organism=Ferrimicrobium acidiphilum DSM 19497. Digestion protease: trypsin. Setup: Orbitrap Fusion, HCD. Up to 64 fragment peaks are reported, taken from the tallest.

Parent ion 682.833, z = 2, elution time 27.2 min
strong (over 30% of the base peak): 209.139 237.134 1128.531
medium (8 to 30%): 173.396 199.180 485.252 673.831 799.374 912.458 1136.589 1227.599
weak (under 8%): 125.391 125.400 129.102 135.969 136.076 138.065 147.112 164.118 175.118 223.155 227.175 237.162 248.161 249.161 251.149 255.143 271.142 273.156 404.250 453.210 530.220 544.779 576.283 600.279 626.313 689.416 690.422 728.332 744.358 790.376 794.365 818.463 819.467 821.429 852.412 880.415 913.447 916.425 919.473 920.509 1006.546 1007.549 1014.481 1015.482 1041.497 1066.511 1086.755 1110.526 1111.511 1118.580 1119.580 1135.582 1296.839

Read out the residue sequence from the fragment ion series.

Converting the precursor at m/z 682.833 (2+) to neutral mass gives 1363.651 Da.

Take water plus a proton (19.018) as the start and read the y series from the C-terminus:
y1 175.118: +156.100 = R
y3 485.252: +310.134 = tentatively F + Y, order unknown
y4 600.279: +115.027 = D
y5 728.332: +128.053 = Q
y6 799.374: +71.042 = A
y7 912.458: +113.084 = L/I
y8 1041.497: +129.039 = E
y9 1128.531: +87.034 = S
y10 1227.599: +99.068 = V
Last y ion to MH+: 137.06 = H

b series from the N-terminal end, starting value H+ (1.007):
b2 237.134: +236.127 = tentatively H + V, order unknown
b4 453.210: +216.076 = tentatively D + T, or E + S, order unknown
b? 880.415: +427.205 = a gap that this step does not resolve
What remains between the final b ion and the whole peptide (MH+, less water)? 466.23 = a gap that this step does not resolve

Reading, N- to C-terminus: HVSELAQD[gap 310.134]R (unresolved stretches are given as masses). Leu and Ile weigh the same, so both are written L.

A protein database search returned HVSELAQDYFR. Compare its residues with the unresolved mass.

Gap 310.134 -> YF (310.132)
Whole peptide: calculated 1363.652 Da, measured 1363.651.

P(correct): 99%
Assigned peaks: 136.076: imm(Y) | 175.118: y1 | 209.139: a2 | 237.134: b2 | 453.210: b4 | 485.252: y3 | 600.279: y4 | 673.831: precursor-H2O^2 | 728.332: y5 | 799.374: y6 | 880.415: b8 | 912.458: y7 | 1041.497: y8 | 1110.526: y9-H2O | 1111.511: y9-NH3 | 1128.531: y9 | 1227.599: y10
Likely also present: LIESTETALGVTK, 2+, precursor 681.38. Ions: 147.112: y1 | 227.175: b2 | 248.161: y2 | 404.250: y4 | 689.416: y7 | 818.463: y8 | 1006.546: y10 | 1135.582: y11